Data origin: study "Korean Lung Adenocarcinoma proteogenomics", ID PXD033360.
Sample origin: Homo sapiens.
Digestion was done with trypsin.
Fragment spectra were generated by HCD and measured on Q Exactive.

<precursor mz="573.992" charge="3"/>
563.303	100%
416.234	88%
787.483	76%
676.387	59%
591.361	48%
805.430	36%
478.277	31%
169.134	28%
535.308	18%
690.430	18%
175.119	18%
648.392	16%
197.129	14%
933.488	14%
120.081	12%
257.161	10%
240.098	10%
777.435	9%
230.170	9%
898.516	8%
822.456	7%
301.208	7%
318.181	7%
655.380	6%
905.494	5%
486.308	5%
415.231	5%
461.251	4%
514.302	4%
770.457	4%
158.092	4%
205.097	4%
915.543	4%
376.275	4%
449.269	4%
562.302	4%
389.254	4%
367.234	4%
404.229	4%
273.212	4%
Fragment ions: 175.119 (y1), 478.277 (y4), 591.361 (y5), 690.430 (y6), 787.483 (y7), 915.543 (y8), 301.208 (b1), 416.234 (b2), 563.303 (b3), 676.387 (b4), 805.430 (b5), 933.488 (b6), 158.092 (y1-NH3), 257.161 (y2-NH3), 404.229 (y3-NH3), 461.251 (y4-NH3), 770.457 (y7-NH3), 898.516 (y8-NH3), 273.212 (a1), 535.308 (a3), 648.392 (a4), 777.435 (a5), 905.494 (a6), 169.134 (internal PV-CO), 197.129 (internal PV), 205.097 (internal GF), 318.181 (internal LGF), 367.234 (internal PVLG), 514.302 (internal PVLGF), 120.081 (immonium F), 230.170 (whole tag)
Ranked matches: {"[TMT6plex]-ADFLEQPVLGFVR": "confident, 99%"}
PTMs: a TMT 6/10/11-plex tag on the N-terminus; Elemental formula: C78[13C]4H127N18[15N]O21; Explained intensity: 93%; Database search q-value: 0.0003; From protein: Band 3 anion transport protein (SLC4A1, P02730); Protein's organism: Homo sapiens; Measured neutral mass: 1718.954 Da; Residues the ladder does not order: G10-V12